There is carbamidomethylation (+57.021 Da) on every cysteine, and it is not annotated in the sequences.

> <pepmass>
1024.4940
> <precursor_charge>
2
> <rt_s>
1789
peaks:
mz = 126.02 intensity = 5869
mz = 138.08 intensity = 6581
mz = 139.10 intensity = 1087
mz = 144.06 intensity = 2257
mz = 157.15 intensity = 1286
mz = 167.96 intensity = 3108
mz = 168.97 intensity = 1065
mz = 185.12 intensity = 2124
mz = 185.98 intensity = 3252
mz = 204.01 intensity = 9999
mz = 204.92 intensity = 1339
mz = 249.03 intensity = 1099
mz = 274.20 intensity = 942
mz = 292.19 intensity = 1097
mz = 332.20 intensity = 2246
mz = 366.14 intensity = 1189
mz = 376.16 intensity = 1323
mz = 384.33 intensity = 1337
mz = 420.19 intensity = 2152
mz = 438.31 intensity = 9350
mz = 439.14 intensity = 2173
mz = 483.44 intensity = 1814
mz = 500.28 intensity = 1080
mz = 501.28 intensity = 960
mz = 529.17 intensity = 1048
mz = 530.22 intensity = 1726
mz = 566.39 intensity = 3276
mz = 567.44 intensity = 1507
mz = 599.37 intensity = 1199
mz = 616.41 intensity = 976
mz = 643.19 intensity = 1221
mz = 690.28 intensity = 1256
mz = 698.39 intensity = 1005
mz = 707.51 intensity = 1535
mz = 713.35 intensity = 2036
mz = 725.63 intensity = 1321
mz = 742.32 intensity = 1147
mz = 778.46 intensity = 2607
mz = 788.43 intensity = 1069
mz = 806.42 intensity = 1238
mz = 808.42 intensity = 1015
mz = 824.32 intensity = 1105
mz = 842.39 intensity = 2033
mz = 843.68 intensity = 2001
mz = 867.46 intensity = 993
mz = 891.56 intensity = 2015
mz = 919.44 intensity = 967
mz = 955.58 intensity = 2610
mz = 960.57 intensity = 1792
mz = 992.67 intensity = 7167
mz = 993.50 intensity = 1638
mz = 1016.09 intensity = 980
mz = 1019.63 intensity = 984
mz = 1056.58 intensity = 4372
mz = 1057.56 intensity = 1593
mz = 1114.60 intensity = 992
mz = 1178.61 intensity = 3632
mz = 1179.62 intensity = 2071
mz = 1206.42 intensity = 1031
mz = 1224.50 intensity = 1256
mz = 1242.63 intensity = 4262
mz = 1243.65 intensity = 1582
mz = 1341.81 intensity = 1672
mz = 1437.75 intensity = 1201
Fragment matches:
- 438.31: y4
- 566.39: y5 +K
- 713.35: y6 +M[Oxidation]
- 842.39: y7 +E
- 955.58: y8 +I
- 1056.58: y9 +T
- 1242.63: y10 +W
- 1341.81: y11 +V
- 808.42: y13^2+ +NC
- 185.12: b2 +AL
- 332.20: b3 +M[Oxidation]
- 806.42: b7
- 420.19: y4-H2O
- 529.17: b5-H2O
- 530.22: b5-NH3
- 690.28: b6-NH3
- 788.43: b7-H2O
- 157.15: a2
- 778.46: a7
- 1178.61: a10
- 439.14: y4 13C
- 567.44: y5 13C
- 1057.56: y9 13C
- 1243.65: y10 13C
Proposed sequence: ALM[Oxidation]TNCVWTIEM[Oxidation]KPGHK
ID confidence: secure, 98%
Molecular formula: C88H142N24O26S3 | Precursor error: +2.2 ppm | Share of listed intensity explained: 42% | Cleavages seen: 11 of 16 | From protein: Seminal plasma sperm motility inhibitor/spermadhesin AQN-3-like protein (SPMI, A0A4X1SFT7) | Species: Sus scrofa | Neutral mass: 2046.973 Da

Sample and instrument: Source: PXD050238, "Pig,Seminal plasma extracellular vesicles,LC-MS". Origin (species): Sus scrofa domesticus. Sample conditions: strain: Yorkshire; material: seminal plasma extracellular vesicles; extract: ultracentrifugation-isolated vesicles, urea lysis, FASP trypsin digest. The peptides result from digestion with trypsin. How were the spectra acquired? On Orbitrap Fusion, using HCD. Fragments were measured at unit resolution, so match them within 0.5 m/z.